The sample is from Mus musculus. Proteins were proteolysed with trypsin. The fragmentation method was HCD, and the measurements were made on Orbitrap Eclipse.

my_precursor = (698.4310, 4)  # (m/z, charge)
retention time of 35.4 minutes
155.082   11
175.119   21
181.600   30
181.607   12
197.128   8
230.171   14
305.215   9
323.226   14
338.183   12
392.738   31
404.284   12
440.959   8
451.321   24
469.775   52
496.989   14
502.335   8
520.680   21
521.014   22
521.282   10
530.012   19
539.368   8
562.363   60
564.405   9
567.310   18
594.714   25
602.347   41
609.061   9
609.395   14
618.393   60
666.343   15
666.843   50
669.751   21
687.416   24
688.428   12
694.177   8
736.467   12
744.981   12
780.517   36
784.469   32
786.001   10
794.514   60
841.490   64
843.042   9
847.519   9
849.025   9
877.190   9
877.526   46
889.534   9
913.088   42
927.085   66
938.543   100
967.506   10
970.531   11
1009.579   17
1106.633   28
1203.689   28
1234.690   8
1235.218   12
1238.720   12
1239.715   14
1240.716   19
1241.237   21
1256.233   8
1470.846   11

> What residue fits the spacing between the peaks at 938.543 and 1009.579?
The distance between the peaks is 71.036, which fits the residue mass of alanine (A), 71.037.

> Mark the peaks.
* 175.119 = y1
* 502.335 = y4
* 687.416 = y6
* 784.469 = y7
* 392.738 = y7 2+
* 841.490 = y8
* 938.543 = y9
* 469.775 = y9 2+
* 1009.579 = y10
* 1106.633 = y11
* 1203.689 = y12
* 602.347 = y12 2+
* 1470.846 = y15
* 404.284 = b1
* 539.368 = b4 2+
* 440.959 = b6 3+
* 744.981 = b8 2+
* 496.989 = b8 3+
* 794.514 = b9 2+
* 530.012 = b9 3+
* 843.042 = b10 2+
* 562.363 = b10 3+
* 594.714 = b11 3+
* 927.085 = b12 2+
* 618.393 = b12 3+
* 669.751 = b14 3+
* 736.467 = b8-NH3 2+
* 786.001 = b9-NH3 2+
* 694.177 = p-NH3 4+
* 155.082 = PG internal
* 197.128 = VP internal
* 305.215 = intact tag

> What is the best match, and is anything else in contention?
[TMTpro]-VK[TMTpro]LQSRPAVPPAPGPGQLTLR
Posterior probability: 99%

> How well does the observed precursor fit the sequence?
The error is +2.1 ppm, given a calculated m/z of 698.4295.

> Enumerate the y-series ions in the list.
y1, y4, y6, y7, y8, y9, y10, y11, y12 and y15.

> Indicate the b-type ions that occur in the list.
b1, b4, b6, b8, b9, b10, b11, b12 and b14.

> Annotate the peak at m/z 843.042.
m/z 843.042 is due to b10 2+, that is, the first 10 residues (VKLQSRPAVP), charge 2+.